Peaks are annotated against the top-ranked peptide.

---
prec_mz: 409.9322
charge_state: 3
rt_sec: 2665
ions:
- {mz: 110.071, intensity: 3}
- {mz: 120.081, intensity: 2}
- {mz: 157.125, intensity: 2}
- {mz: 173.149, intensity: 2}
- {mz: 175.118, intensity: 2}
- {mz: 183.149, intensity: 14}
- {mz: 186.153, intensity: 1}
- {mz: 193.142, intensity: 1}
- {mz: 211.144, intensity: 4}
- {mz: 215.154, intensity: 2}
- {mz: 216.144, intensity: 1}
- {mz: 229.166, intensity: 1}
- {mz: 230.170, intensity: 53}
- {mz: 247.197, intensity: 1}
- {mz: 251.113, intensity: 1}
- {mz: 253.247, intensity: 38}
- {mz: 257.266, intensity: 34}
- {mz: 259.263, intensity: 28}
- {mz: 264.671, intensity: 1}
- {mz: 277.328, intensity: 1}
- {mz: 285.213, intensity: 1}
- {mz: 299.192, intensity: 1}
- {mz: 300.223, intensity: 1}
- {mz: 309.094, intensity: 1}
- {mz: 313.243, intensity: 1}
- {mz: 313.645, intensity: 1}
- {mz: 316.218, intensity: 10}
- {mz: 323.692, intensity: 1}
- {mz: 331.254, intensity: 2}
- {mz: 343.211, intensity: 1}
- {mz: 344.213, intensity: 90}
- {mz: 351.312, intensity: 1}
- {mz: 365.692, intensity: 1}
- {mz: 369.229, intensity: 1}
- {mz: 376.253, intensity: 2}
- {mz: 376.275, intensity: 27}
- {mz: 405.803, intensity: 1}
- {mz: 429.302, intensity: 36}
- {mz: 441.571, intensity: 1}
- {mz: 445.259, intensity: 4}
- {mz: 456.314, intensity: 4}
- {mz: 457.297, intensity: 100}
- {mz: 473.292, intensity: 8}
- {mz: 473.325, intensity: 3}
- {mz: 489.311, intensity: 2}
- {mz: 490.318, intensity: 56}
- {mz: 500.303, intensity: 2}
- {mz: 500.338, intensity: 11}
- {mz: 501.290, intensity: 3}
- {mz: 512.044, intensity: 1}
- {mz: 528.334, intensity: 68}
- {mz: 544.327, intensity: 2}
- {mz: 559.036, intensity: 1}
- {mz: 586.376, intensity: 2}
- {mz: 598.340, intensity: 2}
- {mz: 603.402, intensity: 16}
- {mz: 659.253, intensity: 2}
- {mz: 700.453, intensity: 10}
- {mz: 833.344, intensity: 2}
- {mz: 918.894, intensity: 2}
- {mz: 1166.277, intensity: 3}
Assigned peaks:
183.149 internal-PL-CO
211.144 internal-PL
230.170 cleaved tag
316.218 a1
344.213 b1
376.275 y1
429.302 a2
457.297 b2
473.292 y2-NH3
490.318 y2
500.338 a3
528.334 b3
586.376 y3-NH3
603.402 y3
700.453 y4
Putative IDs:
1) [TMT6plex]-NLAPLNK[TMT6plex] (near certain, 99%)
Modified residues: a TMT 6/10/11-plex tag on the N-terminus and a TMT 6/10/11-plex tag on K7 | Calculated mass: 1226.7753 Da | Error: -0.4 ppm | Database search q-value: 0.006 | Residues whose order the peaks leave open: none

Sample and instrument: Source species: Lathyrus oleraceus subsp. oleraceus. Recorded for this sample: material: seed protein isolate. Digestion of the proteins employed trypsin. Analysis was carried out on Q Exactive.